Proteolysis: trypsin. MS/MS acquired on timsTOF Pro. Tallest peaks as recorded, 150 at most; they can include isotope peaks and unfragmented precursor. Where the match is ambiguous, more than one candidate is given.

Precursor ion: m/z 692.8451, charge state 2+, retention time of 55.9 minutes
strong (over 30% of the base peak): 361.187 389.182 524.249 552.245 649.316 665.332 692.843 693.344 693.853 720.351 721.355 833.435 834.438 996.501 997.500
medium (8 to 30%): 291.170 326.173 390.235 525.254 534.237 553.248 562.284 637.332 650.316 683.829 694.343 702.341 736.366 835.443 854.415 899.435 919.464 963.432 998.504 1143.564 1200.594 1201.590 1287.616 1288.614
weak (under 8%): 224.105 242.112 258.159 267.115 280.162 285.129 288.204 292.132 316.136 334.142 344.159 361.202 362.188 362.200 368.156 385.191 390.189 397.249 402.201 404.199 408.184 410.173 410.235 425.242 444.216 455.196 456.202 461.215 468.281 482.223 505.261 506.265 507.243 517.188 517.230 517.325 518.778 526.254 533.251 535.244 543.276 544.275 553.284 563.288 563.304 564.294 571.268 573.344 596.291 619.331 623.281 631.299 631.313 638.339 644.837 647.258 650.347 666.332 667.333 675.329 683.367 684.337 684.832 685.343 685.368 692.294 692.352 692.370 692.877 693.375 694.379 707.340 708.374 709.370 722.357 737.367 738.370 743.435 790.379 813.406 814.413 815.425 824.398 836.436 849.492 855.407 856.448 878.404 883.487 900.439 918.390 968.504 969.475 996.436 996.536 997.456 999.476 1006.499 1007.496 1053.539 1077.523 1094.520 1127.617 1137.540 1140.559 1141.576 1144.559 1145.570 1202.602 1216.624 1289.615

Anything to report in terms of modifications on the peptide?
Negative.

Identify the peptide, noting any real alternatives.
1. PSGFYIASGDVSGK: secure

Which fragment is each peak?
291.17 (y3), 390.24 (y4), 505.26 (y5), 562.28 (y6), 649.32 (y7), 720.35 (y8), 833.44 (y9), 996.50 (y10), 1143.56 (y11), 1200.59 (y12), 1287.62 (y13), 242.11 (b3), 389.18 (b4), 552.25 (b5), 665.33 (b6), 736.37 (b7), 1094.52 (b11), 631.30 (y7-H2O), 702.34 (y8-H2O), 815.43 (y9-H2O), 224.11 (b3-H2O), 534.24 (b5-H2O), 361.19 (a4), 524.25 (a5), 637.33 (a6), 708.37 (a7), 683.83 (precursor-H2O^2+), 692.84 (precursor^2+), 455.20 (SGFY internal), 362.19 (a4 M+1), 390.19 (b4 M+1), 456.20 (SGFY internal M+1), 525.25 (a5 M+1), 526.25 (a5 M+2), 535.24 (b5-H2O M+1), 553.25 (b5 M+1), 563.29 (y6 M+1), 638.34 (a6 M+1), 650.32 (y7 M+1), 666.33 (b6 M+1), 667.33 (b6 M+2), 693.34 (precursor^2+ M+1), 721.36 (y8 M+1), 722.36 (y8 M+2), 737.37 (b7 M+1), 738.37 (b7 M+2), 834.44 (y9 M+1), 835.44 (y9 M+2), 997.50 (y10 M+1), 998.50 (y10 M+2), 1144.56 (y11 M+1), 1145.57 (y11 M+2), 1201.59 (y12 M+1), 1202.60 (y12 M+2), 1288.61 (y13 M+1), 1289.62 (y13 M+2)

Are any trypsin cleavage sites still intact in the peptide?
Zero missed sites.

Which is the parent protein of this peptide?
WD repeat-containing protein 1 (WDR1, O75083), residues 68 to 81.

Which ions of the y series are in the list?
y3, y4, y5, y6, y7, y8, y9, y10, y11, y12 and y13.